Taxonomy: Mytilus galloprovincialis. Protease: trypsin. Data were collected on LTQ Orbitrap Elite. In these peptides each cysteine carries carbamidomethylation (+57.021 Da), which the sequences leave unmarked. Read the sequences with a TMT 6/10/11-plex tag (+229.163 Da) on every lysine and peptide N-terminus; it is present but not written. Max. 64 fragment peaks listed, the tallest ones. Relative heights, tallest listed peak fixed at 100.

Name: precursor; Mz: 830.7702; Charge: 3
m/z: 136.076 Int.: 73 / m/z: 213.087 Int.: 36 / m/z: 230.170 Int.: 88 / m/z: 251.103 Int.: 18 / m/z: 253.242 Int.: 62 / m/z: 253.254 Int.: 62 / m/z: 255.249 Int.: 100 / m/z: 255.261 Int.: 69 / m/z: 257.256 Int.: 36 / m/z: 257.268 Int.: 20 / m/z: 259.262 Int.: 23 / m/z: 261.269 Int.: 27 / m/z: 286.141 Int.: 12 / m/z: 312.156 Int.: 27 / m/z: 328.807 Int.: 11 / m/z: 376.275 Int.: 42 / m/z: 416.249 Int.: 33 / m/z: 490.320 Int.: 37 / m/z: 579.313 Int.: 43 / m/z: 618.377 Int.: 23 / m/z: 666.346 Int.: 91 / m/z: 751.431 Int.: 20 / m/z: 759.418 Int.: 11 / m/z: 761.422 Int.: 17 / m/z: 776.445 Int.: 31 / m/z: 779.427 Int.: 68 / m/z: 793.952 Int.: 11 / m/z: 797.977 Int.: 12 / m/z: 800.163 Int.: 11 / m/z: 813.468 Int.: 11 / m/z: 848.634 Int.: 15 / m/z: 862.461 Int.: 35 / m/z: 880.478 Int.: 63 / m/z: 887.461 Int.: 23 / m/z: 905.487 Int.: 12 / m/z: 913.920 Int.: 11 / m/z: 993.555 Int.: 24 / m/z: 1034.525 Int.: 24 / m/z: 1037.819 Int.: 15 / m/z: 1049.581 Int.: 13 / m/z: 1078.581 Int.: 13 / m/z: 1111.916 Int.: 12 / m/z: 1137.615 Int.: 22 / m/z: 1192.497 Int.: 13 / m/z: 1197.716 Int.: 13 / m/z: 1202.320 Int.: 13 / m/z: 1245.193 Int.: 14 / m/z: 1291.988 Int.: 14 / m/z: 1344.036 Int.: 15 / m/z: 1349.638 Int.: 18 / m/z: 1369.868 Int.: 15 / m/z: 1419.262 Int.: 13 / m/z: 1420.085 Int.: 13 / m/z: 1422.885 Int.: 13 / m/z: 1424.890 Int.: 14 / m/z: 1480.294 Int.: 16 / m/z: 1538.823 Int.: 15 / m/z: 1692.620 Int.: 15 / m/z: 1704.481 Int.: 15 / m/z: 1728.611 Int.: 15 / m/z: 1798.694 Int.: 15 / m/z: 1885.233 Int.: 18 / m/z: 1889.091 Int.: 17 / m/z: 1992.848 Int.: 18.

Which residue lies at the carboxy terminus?
That is lysine (K).

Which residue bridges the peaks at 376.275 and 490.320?
gap=114.045; residue=asparagine (N); residue mass=114.043

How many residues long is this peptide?
It has 18 residues.

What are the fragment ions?
136.076 -> immonium Y, 230.170 -> cleaved tag, 286.141 -> int. IGD, 376.275 -> y1, 416.249 -> b1, 490.320 -> y2, 579.313 -> b2, 618.377 -> y3, 666.346 -> b3, 751.431 -> a4, 759.418 -> y5-NH3, 761.422 -> b4-H2O, 776.445 -> y5, 779.427 -> b4, 862.461 -> b5-H2O, 880.478 -> b5, 905.487 -> y6, 993.555 -> b6, 1137.615 -> b8

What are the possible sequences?
WYSITLGSIGDYEGTQNK
Est. probability: 0.99

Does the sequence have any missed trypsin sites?
It has none.

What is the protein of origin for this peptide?
Regulator of microtubule dynamics protein (MGAL_10B092231B, A0A8B6FYY5), residues 210 to 227 (other genes whose proteins hold it: 1).